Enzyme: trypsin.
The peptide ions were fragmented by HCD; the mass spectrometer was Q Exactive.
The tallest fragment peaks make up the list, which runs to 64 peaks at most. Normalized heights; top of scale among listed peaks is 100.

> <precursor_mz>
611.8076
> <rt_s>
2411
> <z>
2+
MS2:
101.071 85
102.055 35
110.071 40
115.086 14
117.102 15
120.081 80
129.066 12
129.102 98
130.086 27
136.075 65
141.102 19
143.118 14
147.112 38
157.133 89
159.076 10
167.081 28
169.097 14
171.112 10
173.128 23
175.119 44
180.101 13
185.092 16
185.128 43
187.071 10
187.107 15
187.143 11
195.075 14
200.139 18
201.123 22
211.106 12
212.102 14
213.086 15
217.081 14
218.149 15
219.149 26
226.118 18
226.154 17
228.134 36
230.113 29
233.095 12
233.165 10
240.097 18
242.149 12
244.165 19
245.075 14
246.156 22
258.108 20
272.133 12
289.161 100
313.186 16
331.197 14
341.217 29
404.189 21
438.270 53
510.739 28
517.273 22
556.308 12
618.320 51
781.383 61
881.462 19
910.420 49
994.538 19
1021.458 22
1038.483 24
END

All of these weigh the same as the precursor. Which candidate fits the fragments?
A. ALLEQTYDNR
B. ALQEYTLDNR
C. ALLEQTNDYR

B, that is, ALQEYTLDNR.

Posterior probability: 0.99
Fragment assignments:
101.071: imm. Q
102.055: imm. E
136.075: imm. Y
157.133: a2
175.119: y1
185.128: b2
272.133: y2-NH3
289.161: y2
313.186: b3
404.189: y3
510.739: y8-H2O++
517.273: y4
618.320: y5
781.383: y6
910.420: y7
1021.458: y8-NH3
1038.483: y8